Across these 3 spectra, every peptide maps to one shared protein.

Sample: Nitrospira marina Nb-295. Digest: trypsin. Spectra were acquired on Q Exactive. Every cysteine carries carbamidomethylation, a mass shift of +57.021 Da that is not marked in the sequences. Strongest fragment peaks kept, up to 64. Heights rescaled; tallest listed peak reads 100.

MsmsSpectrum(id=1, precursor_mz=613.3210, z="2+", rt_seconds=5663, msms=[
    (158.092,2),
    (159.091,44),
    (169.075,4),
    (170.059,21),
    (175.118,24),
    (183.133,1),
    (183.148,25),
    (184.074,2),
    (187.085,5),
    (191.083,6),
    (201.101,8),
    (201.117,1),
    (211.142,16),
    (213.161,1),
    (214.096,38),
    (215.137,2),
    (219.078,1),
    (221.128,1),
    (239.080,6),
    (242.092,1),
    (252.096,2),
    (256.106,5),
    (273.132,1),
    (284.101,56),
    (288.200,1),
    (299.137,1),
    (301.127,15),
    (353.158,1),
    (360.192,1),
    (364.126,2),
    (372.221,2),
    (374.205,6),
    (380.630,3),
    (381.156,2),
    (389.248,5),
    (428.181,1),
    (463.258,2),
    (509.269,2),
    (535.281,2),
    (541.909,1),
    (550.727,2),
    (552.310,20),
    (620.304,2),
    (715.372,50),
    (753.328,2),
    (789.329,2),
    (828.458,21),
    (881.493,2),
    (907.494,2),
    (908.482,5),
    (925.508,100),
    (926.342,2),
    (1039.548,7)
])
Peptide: WNPLYYTIR
Conf.: confident, 99%
Annotated peaks: y1-NH3 (158.092); W immonium (159.091); y1 (175.118); internal PL-CO (183.148); internal PL (211.142); internal TI (215.137); a2 (273.132); b2-NH3 (284.101); y2 (288.200); b2 (301.127); y3-NH3 (372.221); internal PLY (374.205); b3-NH3 (381.156); y3 (389.248); internal YYT (428.181); y7^2 (463.258); y4-NH3 (535.281); y4 (552.310); y5 (715.372); y6 (828.458); y7-H2O (907.494); y7-NH3 (908.482); y7 (925.508); y8 (1039.548)

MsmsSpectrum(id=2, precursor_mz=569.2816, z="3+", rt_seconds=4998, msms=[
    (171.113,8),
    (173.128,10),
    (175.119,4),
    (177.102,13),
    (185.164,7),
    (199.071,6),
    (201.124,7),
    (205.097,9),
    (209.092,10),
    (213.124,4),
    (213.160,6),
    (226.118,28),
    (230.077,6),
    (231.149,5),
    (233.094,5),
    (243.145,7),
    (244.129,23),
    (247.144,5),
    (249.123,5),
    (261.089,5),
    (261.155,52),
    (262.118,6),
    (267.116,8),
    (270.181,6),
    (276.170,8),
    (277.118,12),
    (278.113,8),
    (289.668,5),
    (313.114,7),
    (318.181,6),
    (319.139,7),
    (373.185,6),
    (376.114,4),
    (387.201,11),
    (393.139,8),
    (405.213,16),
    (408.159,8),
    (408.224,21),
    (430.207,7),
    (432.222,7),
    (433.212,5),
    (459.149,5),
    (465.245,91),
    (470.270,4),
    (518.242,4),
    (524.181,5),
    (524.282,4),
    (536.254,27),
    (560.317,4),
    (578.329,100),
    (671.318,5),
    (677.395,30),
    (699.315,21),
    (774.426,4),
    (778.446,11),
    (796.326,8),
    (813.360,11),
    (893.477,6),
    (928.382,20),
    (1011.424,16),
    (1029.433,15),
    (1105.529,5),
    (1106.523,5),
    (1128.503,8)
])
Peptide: KFEMYNDTVLGFNK
Conf.: confident, 99%
Annotated peaks: internal LG (171.113); internal TV-CO (173.128); internal GF-CO (177.102); internal VL-CO (185.164); internal TV (201.124); internal GF (205.097); internal VL (213.160); internal ND (230.077); internal EM-CO (233.094); y2-H2O (243.145); y2-NH3 (244.129); internal FE-CO (249.123); internal EM (261.089); y2 (261.155); internal FN (262.118); internal VLG (270.181); b2 (276.170); internal FE (277.118); internal YN (278.113); y5^2 (289.668); internal LGF (318.181); internal GFN (319.139); b3-H2O (387.201); internal YND (393.139); b3 (405.213); internal FEM (408.159); y3 (408.224); internal LGFN (432.222); y4 (465.245); b4-H2O (518.242); internal MYND (524.181); b4 (536.254); y5 (578.329); a5 (671.318); y6 (677.395); b5 (699.315); y7 (778.446); b6-NH3 (796.326); b6 (813.360); y8 (893.477); b7 (928.382); b8-H2O (1011.424); b8 (1029.433); b9 (1128.503)

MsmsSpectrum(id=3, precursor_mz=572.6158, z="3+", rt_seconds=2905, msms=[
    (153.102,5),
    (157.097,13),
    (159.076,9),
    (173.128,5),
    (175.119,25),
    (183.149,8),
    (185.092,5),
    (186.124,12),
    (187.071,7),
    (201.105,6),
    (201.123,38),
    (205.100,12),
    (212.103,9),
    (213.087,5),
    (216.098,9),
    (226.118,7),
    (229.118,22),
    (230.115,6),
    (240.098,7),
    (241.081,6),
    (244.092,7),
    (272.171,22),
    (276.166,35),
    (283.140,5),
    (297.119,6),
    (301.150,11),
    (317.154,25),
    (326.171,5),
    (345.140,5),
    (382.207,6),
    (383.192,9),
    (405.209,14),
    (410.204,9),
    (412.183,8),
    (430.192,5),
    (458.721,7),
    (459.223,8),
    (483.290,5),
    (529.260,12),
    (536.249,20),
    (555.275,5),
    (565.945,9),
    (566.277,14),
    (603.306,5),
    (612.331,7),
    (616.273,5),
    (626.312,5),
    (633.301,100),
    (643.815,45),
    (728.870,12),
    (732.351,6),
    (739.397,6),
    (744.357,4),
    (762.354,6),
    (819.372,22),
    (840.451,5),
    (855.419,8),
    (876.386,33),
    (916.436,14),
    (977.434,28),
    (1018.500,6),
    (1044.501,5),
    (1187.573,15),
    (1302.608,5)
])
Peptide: VEGKDPLTGGEPMETR
Conf.: confident, 99%
Annotated peaks: internal TG (159.076); y1 (175.119); internal DP-CO (185.092); internal GK (186.124); internal EG (187.071); a2 (201.123); internal DP (213.087); internal TGG (216.098); b2 (229.118); internal GGE (244.092); y2 (276.166); internal GKD (301.150); y5^2 (317.154); internal DPL (326.171); internal TGGE (345.140); y3 (405.209); internal EGKD (430.192); b5 (529.260); y4 (536.249); internal PLTGGE (555.275); y5-NH3 (616.273); b6 (626.312); y5 (633.301); b7 (739.397); y14^2 (744.357); y7 (819.372); b8 (840.451); y8 (876.386); y9 (977.434); y11 (1187.573); y12 (1302.608)

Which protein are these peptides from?
Nitrite oxidoreductase beta subunit (nxrB, U6BKS5).

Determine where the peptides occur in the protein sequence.
VEGKDPLTGGEPMETR (240-255), WNPLYYTIR (283-291), KFEMYNDTVLGFNK (378-391).

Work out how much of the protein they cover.
Out of 399 residues, 39; that is 10%.